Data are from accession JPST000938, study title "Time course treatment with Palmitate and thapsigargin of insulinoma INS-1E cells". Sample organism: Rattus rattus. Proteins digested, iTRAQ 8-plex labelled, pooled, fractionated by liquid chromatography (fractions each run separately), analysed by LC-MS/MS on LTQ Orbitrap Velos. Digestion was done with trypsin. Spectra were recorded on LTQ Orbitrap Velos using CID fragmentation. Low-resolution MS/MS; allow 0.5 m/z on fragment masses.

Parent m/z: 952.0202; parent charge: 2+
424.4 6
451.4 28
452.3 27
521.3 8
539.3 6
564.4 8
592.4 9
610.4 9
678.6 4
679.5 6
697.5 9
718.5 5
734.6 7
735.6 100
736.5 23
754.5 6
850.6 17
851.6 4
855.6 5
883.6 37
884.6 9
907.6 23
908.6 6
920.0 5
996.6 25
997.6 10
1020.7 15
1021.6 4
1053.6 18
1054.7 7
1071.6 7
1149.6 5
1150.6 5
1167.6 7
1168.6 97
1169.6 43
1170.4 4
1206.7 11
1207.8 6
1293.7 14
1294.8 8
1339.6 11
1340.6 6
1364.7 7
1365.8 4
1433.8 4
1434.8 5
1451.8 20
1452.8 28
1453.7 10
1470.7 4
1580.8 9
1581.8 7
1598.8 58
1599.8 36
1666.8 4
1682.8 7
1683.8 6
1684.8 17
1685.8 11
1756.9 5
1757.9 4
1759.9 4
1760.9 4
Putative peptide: (itraq8)-FSASGELGN(deam)GNIK(itraq8)
Conf.: near certain
Chemical formula: C69[13C]14H135N21[15N]2O27
Calculated monoisotopic mass: 1902.0308 Da
Error: -2.6 ppm
Bonds covered: 12 of 12
From protein: Proliferating cell nuclear antigen (Pcna, P04961)
Position in protein: 169-181
Peak labels: a1+ 424.4 | y1+ 451.4 | b1+ 452.3 | b2-H2O+ 521.3 | b2+ 539.3 | y2+ 564.4 | b3-H2O+ 592.4 | b3+ 610.4 | y3+ 678.6 | b4-H2O+ 679.5 | b4+ 697.5 | y4-NH3+ 718.5 | y4+ 735.6 | b5+ 754.5 | y5+ 850.6 | y5+ M+1 851.6 | b6+ 883.6 | b6+ M+1 884.6 | y6+ 907.6 | y6+ M+1 908.6 | b7+ 996.6 | b7+ M+1 997.6 | y7+ 1020.7 | y7+ M+1 1021.6 | b8+ 1053.6 | b8+ M+1 1054.7 | y8+ 1149.6 | b9-H2O+ 1150.6 | b9+ 1168.6 | b9+ M+1 1169.6 | y9+ 1206.7 | y10+ 1293.7 | y10+ M+1 1294.8 | b11+ 1339.6 | b11+ M+1 1340.6 | y11+ 1364.7 | y11+ M+1 1365.8 | y12-H2O+ 1433.8 | y12+ 1451.8 | b12+ 1452.8 | b12+ M+1 1453.7